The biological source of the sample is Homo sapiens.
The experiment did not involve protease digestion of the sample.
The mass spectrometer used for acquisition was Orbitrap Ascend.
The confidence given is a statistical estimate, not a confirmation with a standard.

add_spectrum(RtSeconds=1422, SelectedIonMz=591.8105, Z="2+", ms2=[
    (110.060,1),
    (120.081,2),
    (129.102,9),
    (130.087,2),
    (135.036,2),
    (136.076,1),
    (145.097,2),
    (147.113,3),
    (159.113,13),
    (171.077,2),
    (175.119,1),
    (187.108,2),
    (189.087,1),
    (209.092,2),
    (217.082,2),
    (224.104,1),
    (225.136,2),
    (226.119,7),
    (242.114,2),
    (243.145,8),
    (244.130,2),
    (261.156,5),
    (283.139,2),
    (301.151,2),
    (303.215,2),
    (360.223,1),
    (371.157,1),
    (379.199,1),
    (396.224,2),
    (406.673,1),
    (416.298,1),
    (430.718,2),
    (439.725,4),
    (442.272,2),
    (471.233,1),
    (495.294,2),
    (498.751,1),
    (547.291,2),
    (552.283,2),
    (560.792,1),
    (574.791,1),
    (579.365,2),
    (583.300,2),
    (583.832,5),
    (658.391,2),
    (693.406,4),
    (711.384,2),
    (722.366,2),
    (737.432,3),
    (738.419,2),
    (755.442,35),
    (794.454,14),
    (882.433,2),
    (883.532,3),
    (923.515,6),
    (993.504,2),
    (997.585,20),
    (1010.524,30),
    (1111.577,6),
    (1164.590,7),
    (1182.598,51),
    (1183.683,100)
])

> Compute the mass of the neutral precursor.
From (m/z − 1.00728) × 2 we get 1181.606 Da.

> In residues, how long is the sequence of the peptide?
It contains 10 residues.

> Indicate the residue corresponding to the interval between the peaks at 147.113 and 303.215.
With a residue mass of 156.101, arginine (R) matches the gap of 156.102.

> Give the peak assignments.
147.113 → y_1 +K
303.215 → y_2 +R
416.298 → y_3 +I
579.365 → y_4 +Y
693.406 → y_5 +N
794.454 → y_6 +T
1010.524 → y_8 +SE
1111.577 → y_9 +T
129.102 → y_1-H2O
130.087 → y_1-NH3
993.504 → y_8-NH3
547.291 → y_9-H2O^2+
242.114 → b_3-H2O
371.157 → b_4-H2O
145.097 → a_2
583.300 → prec-NH3^2+
136.076 → immonium Y

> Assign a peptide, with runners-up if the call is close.
ATSETNYIRK (very high, 99%)
Probable second peptide in the scan: SVNKPGQLVNK, 2+, precursor 592.34. Ions: b_2 187.108, y_2 261.156, b_3 301.151, y_3 360.223, y_6 658.391, b_7 711.384, y_7 755.442, y_8 883.532, y_9 997.585